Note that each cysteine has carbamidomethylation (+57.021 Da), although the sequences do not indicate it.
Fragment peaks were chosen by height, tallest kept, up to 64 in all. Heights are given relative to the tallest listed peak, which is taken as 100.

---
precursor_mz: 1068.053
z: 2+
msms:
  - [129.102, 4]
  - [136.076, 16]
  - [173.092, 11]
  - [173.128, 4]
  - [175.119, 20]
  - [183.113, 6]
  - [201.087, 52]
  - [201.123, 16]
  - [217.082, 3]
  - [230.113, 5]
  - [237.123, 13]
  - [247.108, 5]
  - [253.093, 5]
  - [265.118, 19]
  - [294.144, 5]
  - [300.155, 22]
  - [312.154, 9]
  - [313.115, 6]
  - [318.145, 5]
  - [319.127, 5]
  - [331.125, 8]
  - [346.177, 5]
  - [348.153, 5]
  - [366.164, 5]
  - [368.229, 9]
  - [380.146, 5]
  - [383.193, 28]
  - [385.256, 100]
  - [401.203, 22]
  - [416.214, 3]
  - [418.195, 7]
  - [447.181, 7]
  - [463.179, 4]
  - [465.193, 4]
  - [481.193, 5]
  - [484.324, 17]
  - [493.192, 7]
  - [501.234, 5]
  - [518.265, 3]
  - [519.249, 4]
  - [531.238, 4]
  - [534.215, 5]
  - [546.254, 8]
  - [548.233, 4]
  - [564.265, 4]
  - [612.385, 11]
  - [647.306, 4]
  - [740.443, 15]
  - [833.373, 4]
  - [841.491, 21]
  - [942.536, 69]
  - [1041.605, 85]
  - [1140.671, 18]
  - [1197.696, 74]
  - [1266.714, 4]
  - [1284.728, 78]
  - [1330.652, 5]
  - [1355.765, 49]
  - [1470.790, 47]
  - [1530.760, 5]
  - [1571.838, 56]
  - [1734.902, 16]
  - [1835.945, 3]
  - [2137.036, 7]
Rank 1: AEVTYTDASGVVTTQQVPIR
Reliability: very strong, 99%
Alternatives: none close
Matched intensity: 89%; Bonds covered: 17 of 19; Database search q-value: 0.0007
Peak assignments:
mz,ion
385.256,y3
1041.605,y9
1284.728,y12
1197.696,y11
942.536,y8
1571.838,y15
201.087,b2
1355.765,y13
1470.790,y14
383.193,b4-H2O
401.203,b4
300.155,b3
841.491,y7
175.119,y1
265.118,internal TY
1140.671,y10
484.324,y4
201.123,internal VT
1734.902,y16
136.076,imm(Y)
740.443,y6
237.123,internal TY-CO
612.385,y5
173.092,a2
368.229,y3-NH3
546.254,b5-H2O
331.125,internal DASG
183.113,internal VT-H2O
481.193,internal TYTD
247.108,internal TY-H2O
348.153,internal TYT-H2O
366.164,internal TYT
380.146,internal YTD
230.113,internal TQ
564.265,b5
1266.714,y12-H2O
173.128,internal VT-CO
833.373,b8-H2O
647.306,b6-H2O
217.082,internal TD
1835.945,y17

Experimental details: The study's record names Spodoptera frugiperda and Trichoplusia ni. Experimental condition: strain: Sf21; material: cells; extract: tryptic peptides, high pH reversed-phase prefractionated; method: MaxQuant Andromeda peak list, HCD FTMS. Digestion enzyme: trypsin. Charge deconvolution was applied to those fragments whose charge was readable.